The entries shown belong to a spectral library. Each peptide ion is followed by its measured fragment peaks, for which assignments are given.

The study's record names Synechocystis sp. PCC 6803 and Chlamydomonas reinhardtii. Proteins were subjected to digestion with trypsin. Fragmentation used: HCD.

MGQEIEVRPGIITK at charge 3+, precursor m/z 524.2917
129.1022;761 [y1-H2O] 130.0866;712 [y1-NH3] 135.9457;470 147.1128;1023 [y1] 157.6183;420 184.5370;561
186.0876;616 187.9661;437 189.0691;757 [b2] 198.4489;515 200.1100;441 226.2747;9999
248.1606;1378 [y2] 442.2900;1027 [y8++] 474.4854;471 497.8062;635 [y9-H2O++] 627.8720;667 [y11++] 720.4116;1623 [y13++]
1012.6139;1676 [y9] 1125.7009;646 [y10] 1192.6743;825 1577.6432;576
Probability: 0.99

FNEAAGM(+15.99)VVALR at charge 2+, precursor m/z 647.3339
120.0806;4138 [F immonium] 130.8994;818 155.2183;752 160.6769;709 175.1194;950 [y1] 185.1646;1618
186.2756;811 226.2746;9999 245.0918;815 [b2-NH3] 281.0016;699 315.1285;859 [int. NEA] 356.7447;826
374.1354;770 [b3-NH3] 391.1607;1466 [b3] 417.1768;1170 444.2575;1037 458.3100;870 [y4] 499.4417;859
574.2641;793 697.4347;2030 [y7-CH4SO] 761.4346;1262 [y7] 768.4721;2370 [y8-CH4SO] 832.4672;2883 [y8] 839.5167;1452
968.5512;1267 [y10-CH4SO] 1000.2298;966 1032.5507;1384 [y10] 1080.4928;2617
Probability: 0.99

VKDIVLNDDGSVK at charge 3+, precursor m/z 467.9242
120.0806;826 126.1660;590 129.1020;1434 [y1-H2O] 158.0127;737 160.8432;527 185.1639;742
195.8274;548 226.2747;9999 249.1836;590 251.5302;623 270.1001;669 299.1760;1263
343.1974;754 [b3] 347.2027;1304 385.2084;955 390.2323;962 [y4] 456.2812;705 [b4] 460.2887;2036
477.2087;573 505.2596;881 [y5] 509.8362;680 584.8369;690 597.3441;811 620.2880;717 [y6]
649.6099;592 717.2997;738 [y7-NH3] 734.3265;2220 [y7] 847.4138;691 [y8] 939.4019;603 1248.1910;641
Probability: 0.99

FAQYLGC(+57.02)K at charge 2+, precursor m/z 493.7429
120.0805;9999 [F immonium] 129.1021;510 [y1-H2O] 136.0752;223 [Y immonium] 147.1125;870 [y1] 191.1175;3457 [a2] 200.1027;822 [int. AQ]
218.0592;326 [int. GC(+57.02)] 219.1123;1612 [b2] 226.2668;1343 226.2830;1340 239.1281;240 [y4++] 245.1399;198
247.1075;481 264.1337;547 [int. QY-CO] 289.1315;368 [y2-H2O] 292.1295;232 [int. QY] 307.1427;1061 [y2] 331.1420;362 [int. LGC(+57.02)]
344.3765;238 347.1699;649 [b3] 364.1640;3313 [y3] 375.6837;976 388.1873;392 436.2148;243
449.2532;270 462.2339;249 [int. QYLG] 477.2479;1926 [y4] 541.5500;213 640.3087;3122 [y5] 750.3564;929
751.3432;2429 [y6-NH3] 768.3673;1499 [y6] 822.3826;236 [y7-NH3] 839.4041;2234 [y7] 1005.3234;242
Probability: 0.99

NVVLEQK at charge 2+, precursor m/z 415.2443
130.2235;900 141.1021;1274 169.0969;1584 178.1335;1274 186.1234;7602 [a2] 187.7816;1001
211.9147;1181 214.1186;2505 [b2] 226.2784;9999 275.1714;2109 [y2] 321.3058;1071 336.4058;950
353.5154;1213 369.6585;1102 386.2027;1891 [y3-H2O] 404.2181;957 [y3] 517.2966;2207 [y4] 616.3643;3205 [y5]
853.3276;1027
Probability: 0.98